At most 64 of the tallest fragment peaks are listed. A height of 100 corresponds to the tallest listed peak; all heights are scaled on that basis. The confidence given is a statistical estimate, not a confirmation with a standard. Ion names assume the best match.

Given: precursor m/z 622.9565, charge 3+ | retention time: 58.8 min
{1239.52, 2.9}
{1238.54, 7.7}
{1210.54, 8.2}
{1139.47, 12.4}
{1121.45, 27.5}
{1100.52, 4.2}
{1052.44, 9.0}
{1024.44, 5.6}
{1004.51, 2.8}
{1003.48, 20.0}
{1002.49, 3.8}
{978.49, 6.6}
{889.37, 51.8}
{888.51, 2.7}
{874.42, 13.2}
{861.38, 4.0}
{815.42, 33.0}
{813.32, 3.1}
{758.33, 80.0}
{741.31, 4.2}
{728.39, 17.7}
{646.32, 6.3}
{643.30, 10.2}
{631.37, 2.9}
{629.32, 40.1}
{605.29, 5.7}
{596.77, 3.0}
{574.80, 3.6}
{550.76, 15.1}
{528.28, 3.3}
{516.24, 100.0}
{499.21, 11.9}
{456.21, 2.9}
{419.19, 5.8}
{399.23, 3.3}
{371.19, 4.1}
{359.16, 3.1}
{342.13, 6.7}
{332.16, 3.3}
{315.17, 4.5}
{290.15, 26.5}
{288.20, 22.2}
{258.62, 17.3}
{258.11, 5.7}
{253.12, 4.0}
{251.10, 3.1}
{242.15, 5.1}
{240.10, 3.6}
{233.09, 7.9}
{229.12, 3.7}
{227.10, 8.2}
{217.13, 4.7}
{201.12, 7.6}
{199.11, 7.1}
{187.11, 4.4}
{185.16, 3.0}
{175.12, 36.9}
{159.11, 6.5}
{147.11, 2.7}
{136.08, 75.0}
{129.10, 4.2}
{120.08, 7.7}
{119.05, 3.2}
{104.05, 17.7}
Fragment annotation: y1 +R 175.12 | y2 +D 290.15 | y3 +E 419.19 | y4 +P 516.24 | y4²⁺ 258.62 | y5 +L 629.32 | y5²⁺ 315.17 | y6 +V 728.39 | y7 +S 815.42 | y8 +Y 978.49 | b3 +RLE 399.23 | b4 +E 528.28 | b5 +D 643.30 | b6 +D 758.33 | b7 +M 889.37 | b8 +Y 1052.44 | b9 +S 1139.47 | b10 +V 1238.54 | y4-NH3 499.21 | b6-NH3 741.31 | b9-H2O 1121.45 | a7 861.38 | a8 1024.44 | a10 1210.54 | SV-CO internal 159.11 | SV internal 187.11 | PE-CO internal 199.11 | PE internal 227.10 | YS-H2O internal 233.09 | YS internal 251.10 | PED internal 342.13 | immonium M 104.05 | immonium Y 136.08
Match: RLEEDDMYSVLPEDR (confidence 0.99)
Monoisotopic mass: 1865.8465 Da | Error: +0.6 ppm | Matched intensity: 79% | Bonds covered: 12 of 14 | Protein: ATP-binding cassette sub-family C member 4 (ABCC4, O15439) | Position in protein: 38-52 | Species: Homo sapiens | Neutral mass: 1865.848 Da | Stretches of unproven order: R1-E3

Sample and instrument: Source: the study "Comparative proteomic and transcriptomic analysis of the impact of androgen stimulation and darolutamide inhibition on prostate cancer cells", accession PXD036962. Sample species: Homo sapiens. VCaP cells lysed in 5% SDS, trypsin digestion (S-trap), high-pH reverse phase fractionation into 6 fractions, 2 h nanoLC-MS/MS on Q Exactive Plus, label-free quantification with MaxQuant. Peptides were generated by digestion with trypsin. Acquired on Q Exactive Plus with HCD.